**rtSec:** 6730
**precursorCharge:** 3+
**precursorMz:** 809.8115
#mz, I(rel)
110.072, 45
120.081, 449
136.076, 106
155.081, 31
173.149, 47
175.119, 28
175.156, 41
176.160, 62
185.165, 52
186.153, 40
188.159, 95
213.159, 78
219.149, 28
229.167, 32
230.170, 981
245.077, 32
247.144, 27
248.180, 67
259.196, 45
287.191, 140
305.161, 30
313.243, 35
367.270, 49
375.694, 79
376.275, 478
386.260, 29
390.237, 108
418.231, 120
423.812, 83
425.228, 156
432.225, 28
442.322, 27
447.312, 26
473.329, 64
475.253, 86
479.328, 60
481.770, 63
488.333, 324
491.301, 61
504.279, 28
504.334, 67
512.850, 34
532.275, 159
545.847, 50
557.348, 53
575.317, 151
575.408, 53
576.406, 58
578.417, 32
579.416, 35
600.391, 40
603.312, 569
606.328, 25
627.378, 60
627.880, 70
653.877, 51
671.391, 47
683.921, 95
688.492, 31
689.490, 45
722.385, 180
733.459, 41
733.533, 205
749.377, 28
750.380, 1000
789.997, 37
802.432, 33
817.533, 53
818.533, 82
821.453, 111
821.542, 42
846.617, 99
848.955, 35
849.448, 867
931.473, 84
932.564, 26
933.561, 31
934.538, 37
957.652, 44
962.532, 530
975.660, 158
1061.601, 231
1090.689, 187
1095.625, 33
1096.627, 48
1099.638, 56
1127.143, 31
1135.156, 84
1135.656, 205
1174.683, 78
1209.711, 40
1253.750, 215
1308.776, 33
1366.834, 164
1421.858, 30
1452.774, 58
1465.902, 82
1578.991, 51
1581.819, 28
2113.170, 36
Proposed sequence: (+229.16)-GMGGAFVLVLYDEIK(+229.16)K(+229.16)
Posterior probability: 50%
Other possibilities: (+229.16)-GMGGAFVLVLYDELK(+229.16)K(+229.16), 50%
Peak identities for the leading candidate: 120.08: immonium F, 136.08: immonium Y, 185.17: internal VL-CO, 213.16: internal VL, 219.15: internal FV-CO, 230.17: whole tag, 245.08: internal DE, 247.14: internal FV, 259.20: a1, 287.19: b1, 367.27: y2++, 376.28: y1, 390.24: a2, 418.23: b2, 423.81: y3++, 475.25: b3, 479.33: y4-H2O++, 488.33: y4++, 504.28: a4, 532.28: b4, 545.85: y5++, 575.32: a5, 600.39: internal EIK(+229.16), 603.31: b5, 627.38: y6++, 627.88: y6++ isotope, 683.92: y7++, 722.39: a6, 733.46: y8++, 733.53: y2, 750.38: b6, 790.00: y9++, 821.45: a7, 846.62: y3, 849.45: b7, 934.54: a8, 957.65: y4-H2O, 962.53: b8, 975.66: y4, 1061.60: b9, 1090.69: y5, 1174.68: b10, 1253.75: y6, 1366.83: y7, 1452.77: b12, 1465.90: y8, 1578.99: y9, 1581.82: b13

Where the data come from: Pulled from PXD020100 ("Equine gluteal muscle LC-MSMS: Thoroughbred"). Species: Equus caballus. Sample conditions: strain: Thoroughbred; material: gluteus medius muscle; mixed groups: 5 RER-susceptible and 5 control horses in one TMT11 multiplex. Peptides were generated by digestion with trypsin. These spectra were measured on Q Exactive HF.